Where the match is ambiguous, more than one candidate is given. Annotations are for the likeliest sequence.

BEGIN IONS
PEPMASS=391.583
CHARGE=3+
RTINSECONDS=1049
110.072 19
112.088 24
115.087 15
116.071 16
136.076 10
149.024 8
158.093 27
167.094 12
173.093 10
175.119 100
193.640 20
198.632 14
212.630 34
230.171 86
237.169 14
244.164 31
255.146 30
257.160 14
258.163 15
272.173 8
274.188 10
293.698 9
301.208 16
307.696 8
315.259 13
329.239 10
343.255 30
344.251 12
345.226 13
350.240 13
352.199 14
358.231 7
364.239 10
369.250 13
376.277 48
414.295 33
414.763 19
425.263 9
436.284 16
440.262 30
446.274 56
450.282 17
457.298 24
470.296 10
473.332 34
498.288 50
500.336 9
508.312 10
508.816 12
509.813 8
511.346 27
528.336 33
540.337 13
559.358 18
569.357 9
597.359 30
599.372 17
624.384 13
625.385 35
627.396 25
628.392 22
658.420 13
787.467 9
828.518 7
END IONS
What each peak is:
| m/z | ion |
|---|---|
| 112.088 | imm R-NH3 |
| 158.093 | y1-NH3 |
| 175.119 | y1 |
| 193.640 | b1^2 |
| 230.171 | cleaved tag |
| 257.160 | y2-NH3 |
| 258.163 | b2^2 |
| 274.188 | y2 |
| 307.696 | b3^2 |
| 345.226 | y3 |
| 364.239 | b4^2 |
| 414.763 | b5^2 |
| 446.274 | y4 |
| 450.282 | b6^2 |
| 498.288 | b2-NH3 |
| 559.358 | y5 |
| 597.359 | b3-NH3 |
| 658.420 | y6 |
| 787.467 | y7 |
| 828.518 | b5 |
Peptide call: (tmt)-REVITAVR
Assignment confidence: secure
Calculated mass: 1171.7240 Da
Intensity explained: 41%
Backbone bonds with an ion: 7 of 7
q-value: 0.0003
Protein match: Collagen alpha-3(VI) chain (COL6A3, P12111)
Location: 506-513
Protein's organism: Homo sapiens
Residues whose order the peaks leave open: none

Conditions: The sample originates from Homo sapiens. Sample conditions: run type: fraction series; material: synovial tissue; mixed groups: rheumatoid arthritis pools and osteoarthritis pools; extract: high pH reversed-phase peptide fraction. Digest: trypsin. Mass spectrometer: Q Exactive. Fragmentation method: HCD.